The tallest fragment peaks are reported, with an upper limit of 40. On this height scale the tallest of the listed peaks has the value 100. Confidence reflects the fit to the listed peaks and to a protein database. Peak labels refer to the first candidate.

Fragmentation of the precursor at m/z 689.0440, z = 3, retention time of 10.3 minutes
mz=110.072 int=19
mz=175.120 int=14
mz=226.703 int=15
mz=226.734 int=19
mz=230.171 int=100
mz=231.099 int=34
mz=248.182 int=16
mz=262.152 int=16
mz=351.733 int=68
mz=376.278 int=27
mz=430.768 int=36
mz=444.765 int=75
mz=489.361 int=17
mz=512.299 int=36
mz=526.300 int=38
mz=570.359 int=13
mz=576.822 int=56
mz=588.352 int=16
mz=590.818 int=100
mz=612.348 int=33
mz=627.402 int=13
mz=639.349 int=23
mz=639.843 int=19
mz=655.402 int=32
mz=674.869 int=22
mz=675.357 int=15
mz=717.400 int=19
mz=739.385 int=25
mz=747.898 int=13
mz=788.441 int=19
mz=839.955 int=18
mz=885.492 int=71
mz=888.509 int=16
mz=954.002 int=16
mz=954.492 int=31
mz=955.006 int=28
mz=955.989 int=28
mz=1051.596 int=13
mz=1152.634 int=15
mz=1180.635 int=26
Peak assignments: [(231.099, "y2+ +PD"), (588.352, "y3+ +K(tmt)"), (717.400, "y4+ +E"), (788.441, "y5+ +A"), (885.492, "y6+ +P"), (351.733, "b2++ +(tmt)-K(tmt)D"), (888.509, "b4+ +GE"), (444.765, "b4++"), (1051.596, "b5+ +Y"), (526.300, "b5++"), (1180.635, "b6+ +E"), (590.818, "b6++"), (639.349, "b7++ +P"), (674.869, "b8++ +A"), (739.385, "b9++ +E"), (570.359, "y3-H2O+"), (1152.634, "a6+"), (655.402, "int(PAEK(tmt))"), (230.171, "tag ion"), (639.843, "b7++ isotope")]
Possible identities:
  (tmt)-K(tmt)DGEYEPAEK(tmt)PD	90%
Theoretical neutral mass: 2064.0984 Da | Precursor mass error: +5.7 ppm | Explained intensity: 62% | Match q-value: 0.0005 | Neutral mass: 2064.110 Da | Peptide ends: one end was not made by the enzyme | Order not shown by the fragments: K1-D2, G3-E4, P11-D12

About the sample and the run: The sample originates from Arabidopsis thaliana. Sample conditions: material: whole seedlings. The proteins were cleaved with trypsin. The instrument in this experiment was Q Exactive; ions were fragmented by HCD.